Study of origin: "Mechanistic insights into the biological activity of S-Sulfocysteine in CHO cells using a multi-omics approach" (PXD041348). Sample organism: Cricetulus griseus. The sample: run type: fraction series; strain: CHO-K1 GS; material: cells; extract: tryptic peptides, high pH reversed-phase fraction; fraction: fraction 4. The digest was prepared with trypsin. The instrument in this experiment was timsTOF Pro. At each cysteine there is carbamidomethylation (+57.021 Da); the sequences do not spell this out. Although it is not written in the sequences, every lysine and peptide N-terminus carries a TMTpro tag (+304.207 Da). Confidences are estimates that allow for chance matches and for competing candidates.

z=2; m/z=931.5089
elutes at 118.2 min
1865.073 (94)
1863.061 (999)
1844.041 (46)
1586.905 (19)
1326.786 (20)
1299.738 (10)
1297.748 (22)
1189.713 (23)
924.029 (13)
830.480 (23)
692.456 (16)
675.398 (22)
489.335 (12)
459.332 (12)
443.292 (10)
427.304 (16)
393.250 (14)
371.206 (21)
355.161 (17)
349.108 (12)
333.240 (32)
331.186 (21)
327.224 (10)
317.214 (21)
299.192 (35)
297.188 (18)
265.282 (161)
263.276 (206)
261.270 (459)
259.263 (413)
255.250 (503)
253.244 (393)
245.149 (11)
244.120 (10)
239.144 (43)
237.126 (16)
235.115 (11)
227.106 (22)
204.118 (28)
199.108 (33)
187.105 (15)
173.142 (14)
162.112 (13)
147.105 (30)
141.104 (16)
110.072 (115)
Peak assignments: 489.34 (b2); 692.46 (y3)
First choice: AIWGYCDQLK (prob. 0.60)
Observed mass: 1861.003 Da